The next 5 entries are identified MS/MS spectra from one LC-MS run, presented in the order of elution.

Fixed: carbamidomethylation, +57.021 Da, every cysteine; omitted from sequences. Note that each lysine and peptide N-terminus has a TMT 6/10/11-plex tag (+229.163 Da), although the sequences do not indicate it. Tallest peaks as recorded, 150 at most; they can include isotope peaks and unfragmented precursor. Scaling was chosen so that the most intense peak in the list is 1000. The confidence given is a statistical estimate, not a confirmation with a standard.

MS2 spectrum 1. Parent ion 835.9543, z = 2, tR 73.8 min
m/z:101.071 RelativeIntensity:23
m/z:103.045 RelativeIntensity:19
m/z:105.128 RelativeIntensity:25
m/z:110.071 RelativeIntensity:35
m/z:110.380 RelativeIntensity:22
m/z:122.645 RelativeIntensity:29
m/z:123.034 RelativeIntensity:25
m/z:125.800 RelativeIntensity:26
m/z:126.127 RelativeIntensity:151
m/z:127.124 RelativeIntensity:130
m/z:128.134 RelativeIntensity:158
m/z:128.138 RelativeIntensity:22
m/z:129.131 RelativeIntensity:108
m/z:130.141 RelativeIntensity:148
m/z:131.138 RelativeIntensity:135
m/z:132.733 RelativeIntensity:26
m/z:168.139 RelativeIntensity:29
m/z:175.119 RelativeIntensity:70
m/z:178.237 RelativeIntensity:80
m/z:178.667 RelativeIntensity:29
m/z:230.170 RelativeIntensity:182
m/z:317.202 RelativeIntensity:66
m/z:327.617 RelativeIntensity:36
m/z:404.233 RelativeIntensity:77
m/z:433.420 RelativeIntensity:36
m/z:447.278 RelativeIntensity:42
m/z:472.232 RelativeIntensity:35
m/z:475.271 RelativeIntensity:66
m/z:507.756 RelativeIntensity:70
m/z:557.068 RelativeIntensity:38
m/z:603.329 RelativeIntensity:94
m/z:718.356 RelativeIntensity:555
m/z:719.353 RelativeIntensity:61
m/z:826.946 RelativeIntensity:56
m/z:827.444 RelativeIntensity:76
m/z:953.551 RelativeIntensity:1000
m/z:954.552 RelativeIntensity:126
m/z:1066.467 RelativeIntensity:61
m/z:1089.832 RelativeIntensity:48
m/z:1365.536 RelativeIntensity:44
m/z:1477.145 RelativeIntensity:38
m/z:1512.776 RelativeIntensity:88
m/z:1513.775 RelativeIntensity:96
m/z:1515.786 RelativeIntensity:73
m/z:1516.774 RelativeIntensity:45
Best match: SSAQDPQAALGALGR
ID confidence: 90%
Runners-up: none close
Explained intensity: 76% | Organism: Felis catus
Ions assigned: 175.119 y1, 953.551 y10, 317.202 b1, 404.233 b2, 475.271 b3, 603.329 b4, 718.356 b5, 447.278 a3, 826.946 precursor-H2O^2+, 827.444 precursor-NH3^2+, 101.071 immonium Q, 230.170 whole tag, 126.127 tag reporter, 127.124 tag reporter, 128.134 tag reporter, 128.138 tag reporter, 129.131 tag reporter, 130.141 tag reporter, 131.138 tag reporter, 719.353 b5 iso1, 954.552 y10 iso1

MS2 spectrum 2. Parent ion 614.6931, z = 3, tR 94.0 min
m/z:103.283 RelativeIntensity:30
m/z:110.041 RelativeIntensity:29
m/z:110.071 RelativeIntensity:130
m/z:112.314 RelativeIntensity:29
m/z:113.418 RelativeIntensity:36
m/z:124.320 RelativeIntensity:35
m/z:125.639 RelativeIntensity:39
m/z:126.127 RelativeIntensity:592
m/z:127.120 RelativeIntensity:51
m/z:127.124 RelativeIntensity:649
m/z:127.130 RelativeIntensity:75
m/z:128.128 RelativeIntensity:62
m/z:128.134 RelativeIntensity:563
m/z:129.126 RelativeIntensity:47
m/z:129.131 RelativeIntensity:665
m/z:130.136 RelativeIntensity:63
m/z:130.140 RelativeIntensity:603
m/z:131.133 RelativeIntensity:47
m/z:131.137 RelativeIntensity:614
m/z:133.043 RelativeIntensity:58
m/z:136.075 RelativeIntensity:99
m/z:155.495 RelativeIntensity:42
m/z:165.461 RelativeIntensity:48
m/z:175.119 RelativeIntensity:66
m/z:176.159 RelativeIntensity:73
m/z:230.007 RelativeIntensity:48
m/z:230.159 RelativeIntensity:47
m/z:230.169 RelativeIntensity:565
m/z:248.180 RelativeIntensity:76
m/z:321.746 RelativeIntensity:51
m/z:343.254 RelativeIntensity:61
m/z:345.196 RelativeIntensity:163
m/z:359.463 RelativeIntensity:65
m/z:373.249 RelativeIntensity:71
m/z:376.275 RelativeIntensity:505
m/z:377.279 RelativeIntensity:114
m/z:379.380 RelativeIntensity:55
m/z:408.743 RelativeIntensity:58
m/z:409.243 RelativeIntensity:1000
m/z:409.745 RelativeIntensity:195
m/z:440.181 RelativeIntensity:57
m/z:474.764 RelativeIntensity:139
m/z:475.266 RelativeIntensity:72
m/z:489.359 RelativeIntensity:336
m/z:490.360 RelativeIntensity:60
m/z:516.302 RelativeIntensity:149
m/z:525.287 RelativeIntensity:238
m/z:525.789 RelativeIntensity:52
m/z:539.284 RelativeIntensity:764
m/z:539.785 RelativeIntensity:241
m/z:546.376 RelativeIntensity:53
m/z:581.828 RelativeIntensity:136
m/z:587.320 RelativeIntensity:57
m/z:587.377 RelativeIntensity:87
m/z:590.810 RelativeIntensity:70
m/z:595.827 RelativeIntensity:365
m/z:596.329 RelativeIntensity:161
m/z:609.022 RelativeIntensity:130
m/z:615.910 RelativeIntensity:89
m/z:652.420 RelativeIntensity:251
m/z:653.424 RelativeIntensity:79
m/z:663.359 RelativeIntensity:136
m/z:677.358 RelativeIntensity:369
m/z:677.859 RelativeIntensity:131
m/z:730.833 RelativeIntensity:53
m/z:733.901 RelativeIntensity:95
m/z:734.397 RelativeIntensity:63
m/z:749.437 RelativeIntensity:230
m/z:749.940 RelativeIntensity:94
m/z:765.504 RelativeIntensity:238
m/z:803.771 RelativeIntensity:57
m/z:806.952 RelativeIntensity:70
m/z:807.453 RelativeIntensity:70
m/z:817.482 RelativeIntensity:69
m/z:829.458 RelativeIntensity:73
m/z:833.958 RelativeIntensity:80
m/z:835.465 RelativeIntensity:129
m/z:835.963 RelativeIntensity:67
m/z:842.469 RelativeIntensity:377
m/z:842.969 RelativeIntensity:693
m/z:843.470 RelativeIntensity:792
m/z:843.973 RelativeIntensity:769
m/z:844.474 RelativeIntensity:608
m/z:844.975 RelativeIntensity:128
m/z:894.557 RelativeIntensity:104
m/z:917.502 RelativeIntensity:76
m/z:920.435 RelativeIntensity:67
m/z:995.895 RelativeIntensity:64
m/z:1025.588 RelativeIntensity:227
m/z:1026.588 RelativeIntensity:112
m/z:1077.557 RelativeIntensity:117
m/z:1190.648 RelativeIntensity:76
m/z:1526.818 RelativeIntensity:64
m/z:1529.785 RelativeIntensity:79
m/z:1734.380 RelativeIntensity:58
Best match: DKDMELYLK
ID confidence: 99%
Runners-up: none close
Explained intensity: 62% | Organism: Felis catus
Ions assigned: 376.275 y1, 489.359 y2, 652.420 y3, 765.504 y4, 1025.588 y6, 749.437 y8^2+, 345.196 b1, 817.482 b3, 409.243 b3^2+, 474.764 b4^2+, 1077.557 b5, 539.284 b5^2+, 1190.648 b6, 595.827 b6^2+, 677.358 b7^2+, 733.901 b8^2+, 609.022 precursor-NH3^3+, 136.075 immonium Y, 230.169 whole tag, 126.127 tag reporter, 127.120 tag reporter, 127.124 tag reporter, 127.130 tag reporter, 128.128 tag reporter, 128.134 tag reporter, 129.126 tag reporter, 129.131 tag reporter, 130.136 tag reporter, 130.140 tag reporter, 131.133 tag reporter, 131.137 tag reporter, 377.279 y1 iso1, 409.745 b3^2+ iso1, 475.266 b4^2+ iso1, 490.360 y2 iso1, 539.785 b5^2+ iso1, 596.329 b6^2+ iso1, 653.424 y3 iso1, 677.859 b7^2+ iso1, 734.397 b8^2+ iso1, 749.940 y8^2+ iso1, 1026.588 y6 iso1

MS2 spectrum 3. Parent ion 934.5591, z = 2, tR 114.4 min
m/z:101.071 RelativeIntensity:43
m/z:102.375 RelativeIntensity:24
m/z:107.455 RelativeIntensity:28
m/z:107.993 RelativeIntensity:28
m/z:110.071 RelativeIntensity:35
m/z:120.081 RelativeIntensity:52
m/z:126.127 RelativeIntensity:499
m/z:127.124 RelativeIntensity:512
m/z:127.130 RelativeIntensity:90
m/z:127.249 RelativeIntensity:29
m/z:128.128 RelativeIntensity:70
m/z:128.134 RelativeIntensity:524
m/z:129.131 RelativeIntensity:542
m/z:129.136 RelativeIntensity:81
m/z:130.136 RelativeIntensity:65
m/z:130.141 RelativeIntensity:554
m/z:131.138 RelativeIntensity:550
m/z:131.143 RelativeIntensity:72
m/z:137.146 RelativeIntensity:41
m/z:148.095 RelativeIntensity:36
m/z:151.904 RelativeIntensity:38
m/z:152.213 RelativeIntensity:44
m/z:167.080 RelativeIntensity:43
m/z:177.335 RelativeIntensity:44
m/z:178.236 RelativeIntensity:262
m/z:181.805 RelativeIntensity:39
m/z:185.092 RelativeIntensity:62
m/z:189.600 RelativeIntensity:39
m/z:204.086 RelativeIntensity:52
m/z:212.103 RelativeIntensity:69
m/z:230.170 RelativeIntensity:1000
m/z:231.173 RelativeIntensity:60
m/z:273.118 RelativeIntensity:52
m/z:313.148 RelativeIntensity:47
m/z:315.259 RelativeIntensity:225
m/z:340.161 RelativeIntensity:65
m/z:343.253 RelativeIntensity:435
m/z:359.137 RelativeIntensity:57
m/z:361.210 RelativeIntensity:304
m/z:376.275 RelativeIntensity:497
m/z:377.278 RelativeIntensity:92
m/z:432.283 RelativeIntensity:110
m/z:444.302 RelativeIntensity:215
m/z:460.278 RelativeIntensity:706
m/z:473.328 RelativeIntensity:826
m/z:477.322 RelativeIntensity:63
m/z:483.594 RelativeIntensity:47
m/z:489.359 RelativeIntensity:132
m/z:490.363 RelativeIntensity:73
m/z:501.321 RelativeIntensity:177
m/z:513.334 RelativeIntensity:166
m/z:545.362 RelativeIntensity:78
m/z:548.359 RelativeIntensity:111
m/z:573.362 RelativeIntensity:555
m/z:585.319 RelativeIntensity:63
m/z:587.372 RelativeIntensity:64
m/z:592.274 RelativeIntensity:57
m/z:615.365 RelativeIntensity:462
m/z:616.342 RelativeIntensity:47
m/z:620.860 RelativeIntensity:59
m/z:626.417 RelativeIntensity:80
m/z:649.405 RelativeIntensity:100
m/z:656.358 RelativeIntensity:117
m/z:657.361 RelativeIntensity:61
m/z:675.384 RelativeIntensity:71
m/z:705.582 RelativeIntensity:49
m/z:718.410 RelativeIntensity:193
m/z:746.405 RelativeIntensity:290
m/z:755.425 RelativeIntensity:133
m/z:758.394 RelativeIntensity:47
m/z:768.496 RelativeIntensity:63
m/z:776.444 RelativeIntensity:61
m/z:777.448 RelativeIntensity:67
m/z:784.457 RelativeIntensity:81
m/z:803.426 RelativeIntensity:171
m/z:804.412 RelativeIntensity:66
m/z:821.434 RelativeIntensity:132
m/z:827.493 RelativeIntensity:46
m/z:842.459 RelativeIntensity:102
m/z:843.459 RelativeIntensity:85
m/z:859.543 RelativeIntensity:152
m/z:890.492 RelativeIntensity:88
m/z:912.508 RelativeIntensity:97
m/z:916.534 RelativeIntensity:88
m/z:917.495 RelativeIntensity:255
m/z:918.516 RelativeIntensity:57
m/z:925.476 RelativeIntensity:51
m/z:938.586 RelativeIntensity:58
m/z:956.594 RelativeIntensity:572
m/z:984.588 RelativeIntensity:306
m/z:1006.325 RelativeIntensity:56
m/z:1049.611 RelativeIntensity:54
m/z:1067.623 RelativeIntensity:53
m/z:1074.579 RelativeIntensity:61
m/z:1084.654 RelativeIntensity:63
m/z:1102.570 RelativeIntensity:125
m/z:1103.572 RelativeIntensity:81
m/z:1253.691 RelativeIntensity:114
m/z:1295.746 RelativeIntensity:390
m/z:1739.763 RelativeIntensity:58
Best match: MVIPNQPPLTATK
ID confidence: 99%
Runners-up: none close
Explained intensity: 54% | Organism: Felis catus
Ions assigned: 376.275 y1, 477.322 y2, 548.359 y3, 649.405 y4, 859.543 y6, 956.594 y7, 1084.654 y8, 1295.746 y10, 361.210 b1, 460.278 b2, 573.362 b3, 784.457 b5, 912.508 b6, 938.586 y7-H2O, 1067.623 y8-NH3, 432.283 a2, 545.362 a3, 340.161 internal PNQ, 101.071 immonium Q, 230.170 whole tag, 126.127 tag reporter, 127.124 tag reporter, 127.130 tag reporter, 128.128 tag reporter, 128.134 tag reporter, 129.131 tag reporter, 129.136 tag reporter, 130.136 tag reporter, 130.141 tag reporter, 131.138 tag reporter, 131.143 tag reporter, 231.173 whole tag iso1, 377.278 y1 iso1
Likely also present: GGPGSAVSPYPSFNPSSDVAALHK (3+, m/z 934.16): 513.334 y2, 585.319 b5, 626.417 y3, 656.358 b6, 755.425 b7, 768.496 y5, 842.459 b8, 1102.570 b10

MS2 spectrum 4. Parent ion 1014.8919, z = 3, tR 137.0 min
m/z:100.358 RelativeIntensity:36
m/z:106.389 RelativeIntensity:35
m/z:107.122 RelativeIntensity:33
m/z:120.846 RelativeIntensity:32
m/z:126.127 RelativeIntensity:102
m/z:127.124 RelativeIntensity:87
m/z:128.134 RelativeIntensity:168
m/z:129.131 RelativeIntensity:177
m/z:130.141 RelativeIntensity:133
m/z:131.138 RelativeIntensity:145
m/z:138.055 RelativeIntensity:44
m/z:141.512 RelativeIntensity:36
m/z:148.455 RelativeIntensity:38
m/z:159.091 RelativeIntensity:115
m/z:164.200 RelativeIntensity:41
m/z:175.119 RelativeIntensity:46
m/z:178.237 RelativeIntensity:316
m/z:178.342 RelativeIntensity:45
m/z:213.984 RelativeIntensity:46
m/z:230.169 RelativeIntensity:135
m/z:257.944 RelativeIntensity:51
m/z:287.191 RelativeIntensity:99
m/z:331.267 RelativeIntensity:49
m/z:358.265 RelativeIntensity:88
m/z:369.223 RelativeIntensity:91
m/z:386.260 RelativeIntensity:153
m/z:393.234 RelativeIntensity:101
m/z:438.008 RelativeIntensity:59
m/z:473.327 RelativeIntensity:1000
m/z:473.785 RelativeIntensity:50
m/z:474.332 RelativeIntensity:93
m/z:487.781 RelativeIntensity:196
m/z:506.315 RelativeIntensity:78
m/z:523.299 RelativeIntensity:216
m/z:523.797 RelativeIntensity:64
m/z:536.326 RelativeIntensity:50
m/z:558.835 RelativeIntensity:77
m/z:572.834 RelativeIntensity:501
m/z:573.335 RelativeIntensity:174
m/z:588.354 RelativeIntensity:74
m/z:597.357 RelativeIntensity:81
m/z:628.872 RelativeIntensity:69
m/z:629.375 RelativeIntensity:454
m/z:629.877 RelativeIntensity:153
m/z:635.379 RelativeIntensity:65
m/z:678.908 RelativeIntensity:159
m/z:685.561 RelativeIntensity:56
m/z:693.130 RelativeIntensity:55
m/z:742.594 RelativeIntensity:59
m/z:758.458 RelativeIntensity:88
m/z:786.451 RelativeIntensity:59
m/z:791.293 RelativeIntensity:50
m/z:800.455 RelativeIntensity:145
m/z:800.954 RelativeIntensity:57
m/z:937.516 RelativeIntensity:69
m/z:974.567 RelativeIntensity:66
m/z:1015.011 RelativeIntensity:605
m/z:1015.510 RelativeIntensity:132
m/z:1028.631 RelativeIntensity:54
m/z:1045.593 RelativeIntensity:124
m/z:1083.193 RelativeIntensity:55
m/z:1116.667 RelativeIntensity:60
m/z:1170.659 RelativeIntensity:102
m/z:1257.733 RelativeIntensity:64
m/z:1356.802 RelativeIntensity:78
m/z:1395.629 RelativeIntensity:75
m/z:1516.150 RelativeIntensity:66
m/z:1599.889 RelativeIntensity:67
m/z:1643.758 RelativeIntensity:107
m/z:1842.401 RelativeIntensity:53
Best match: KEEEAVLVGGEWSPSLDGLDPK
ID confidence: 90%
Runners-up: none close
Explained intensity: 59% | Organism: Felis catus
Ions assigned: 473.327 y2, 588.354 y3, 758.458 y5, 1170.659 y9, 487.781 b4^2+, 1045.593 b5, 523.299 b5^2+, 572.834 b6^2+, 1257.733 b7, 629.375 b7^2+, 1356.802 b8, 678.908 b8^2+, 1599.889 b11, 800.455 b11^2+, 358.265 y1-H2O, 159.091 immonium W, 230.169 whole tag, 126.127 tag reporter, 127.124 tag reporter, 128.134 tag reporter, 129.131 tag reporter, 130.141 tag reporter, 131.138 tag reporter, 474.332 y2 iso1, 523.797 b5^2+ iso1, 573.335 b6^2+ iso1, 629.877 b7^2+ iso1, 800.954 b11^2+ iso1

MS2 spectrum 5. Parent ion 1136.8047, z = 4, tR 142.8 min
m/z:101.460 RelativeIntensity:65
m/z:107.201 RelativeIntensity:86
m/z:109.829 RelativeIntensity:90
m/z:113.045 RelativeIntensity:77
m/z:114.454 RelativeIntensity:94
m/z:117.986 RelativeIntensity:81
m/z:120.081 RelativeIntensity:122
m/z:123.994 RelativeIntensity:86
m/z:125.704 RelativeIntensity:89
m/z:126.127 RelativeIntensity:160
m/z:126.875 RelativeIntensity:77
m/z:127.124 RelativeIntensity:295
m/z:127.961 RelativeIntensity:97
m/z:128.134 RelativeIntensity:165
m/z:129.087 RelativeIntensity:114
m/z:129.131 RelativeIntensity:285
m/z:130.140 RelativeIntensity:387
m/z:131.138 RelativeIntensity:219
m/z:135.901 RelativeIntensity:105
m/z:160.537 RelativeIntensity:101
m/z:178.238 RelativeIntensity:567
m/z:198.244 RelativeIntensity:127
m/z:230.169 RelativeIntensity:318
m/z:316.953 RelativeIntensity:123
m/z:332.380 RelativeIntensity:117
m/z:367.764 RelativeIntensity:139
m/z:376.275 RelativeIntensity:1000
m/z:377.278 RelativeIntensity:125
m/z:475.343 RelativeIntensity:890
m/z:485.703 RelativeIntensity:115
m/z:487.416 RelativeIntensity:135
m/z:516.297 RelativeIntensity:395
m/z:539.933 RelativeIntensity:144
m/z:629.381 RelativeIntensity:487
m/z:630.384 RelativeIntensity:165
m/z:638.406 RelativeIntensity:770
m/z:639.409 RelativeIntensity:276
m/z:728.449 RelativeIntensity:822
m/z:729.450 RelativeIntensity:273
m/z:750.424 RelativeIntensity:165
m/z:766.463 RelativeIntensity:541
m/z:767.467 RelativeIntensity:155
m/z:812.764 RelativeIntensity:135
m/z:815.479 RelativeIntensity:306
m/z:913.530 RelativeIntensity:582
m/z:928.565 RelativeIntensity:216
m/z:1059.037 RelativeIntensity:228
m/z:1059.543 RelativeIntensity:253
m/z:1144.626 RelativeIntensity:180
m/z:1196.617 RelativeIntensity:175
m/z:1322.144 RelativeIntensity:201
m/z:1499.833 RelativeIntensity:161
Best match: TGQLVSLSEQNLVDCSRPQGNEGCNGGLMDNAFQYVK
ID confidence: 90%
Runners-up: none close
Explained intensity: 75% | Organism: Felis catus
Ions assigned: 376.275 y1, 475.343 y2, 638.406 y3, 766.463 y4, 913.530 y5, 516.297 b3, 629.381 b4, 728.449 b5, 815.479 b6, 928.565 b7, 1499.833 b12, 1059.037 b17^2+, 1196.617 y8-NH3, 120.081 immonium F, 230.169 whole tag, 126.127 tag reporter, 127.124 tag reporter, 128.134 tag reporter, 129.131 tag reporter, 130.140 tag reporter, 131.138 tag reporter, 377.278 y1 iso1, 630.384 b4 iso1, 639.409 y3 iso1, 729.450 b5 iso1, 767.467 y4 iso1, 1059.543 b17^2+ iso1

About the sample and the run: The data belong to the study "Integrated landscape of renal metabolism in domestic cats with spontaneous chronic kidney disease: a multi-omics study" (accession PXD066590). The origin of the sample is Felis catus. Conditions of this sample: material: kidney cortex. Peptides were generated by digestion with trypsin. Acquisition was done on Orbitrap Fusion Lumos.